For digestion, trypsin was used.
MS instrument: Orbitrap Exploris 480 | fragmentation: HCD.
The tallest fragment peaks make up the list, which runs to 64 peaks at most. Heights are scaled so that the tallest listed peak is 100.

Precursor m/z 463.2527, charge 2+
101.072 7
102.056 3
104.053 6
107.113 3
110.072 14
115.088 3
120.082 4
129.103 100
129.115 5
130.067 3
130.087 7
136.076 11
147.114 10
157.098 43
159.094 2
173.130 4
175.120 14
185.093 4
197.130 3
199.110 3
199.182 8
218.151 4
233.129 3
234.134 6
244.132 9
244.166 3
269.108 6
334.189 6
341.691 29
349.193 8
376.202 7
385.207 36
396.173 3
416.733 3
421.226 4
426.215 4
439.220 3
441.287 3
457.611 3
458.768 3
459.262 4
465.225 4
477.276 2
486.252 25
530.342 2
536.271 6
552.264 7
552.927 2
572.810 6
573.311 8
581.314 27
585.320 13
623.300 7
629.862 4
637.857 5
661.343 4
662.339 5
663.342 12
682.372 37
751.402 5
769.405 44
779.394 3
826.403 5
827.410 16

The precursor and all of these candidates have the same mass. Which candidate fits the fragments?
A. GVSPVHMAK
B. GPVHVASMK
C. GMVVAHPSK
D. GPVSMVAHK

A; GVSPVHMAK. Number of matched b and y ions: 12 for A, 2 for B, 2 for C and 3 for D.

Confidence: 0.99
Peak annotations:
m/z 129.103: a2
m/z 769.405: y7
m/z 157.098: b2
m/z 682.372: y6
m/z 385.207: y7²⁺
m/z 341.691: y6²⁺
m/z 486.252: y4
m/z 110.072: H immonium
m/z 585.320: y5
m/z 147.114: y1
m/z 244.132: b3
m/z 349.193: y3
m/z 130.087: y1-NH3
m/z 376.202: y7-H2O²⁺
m/z 536.271: int PVHMA
m/z 334.189: int PVH
m/z 269.108: int HM
m/z 104.053: M immonium
m/z 751.402: y7-H2O
m/z 185.093: int SP
m/z 218.151: y2
m/z 197.130: int PV
m/z 779.394: b8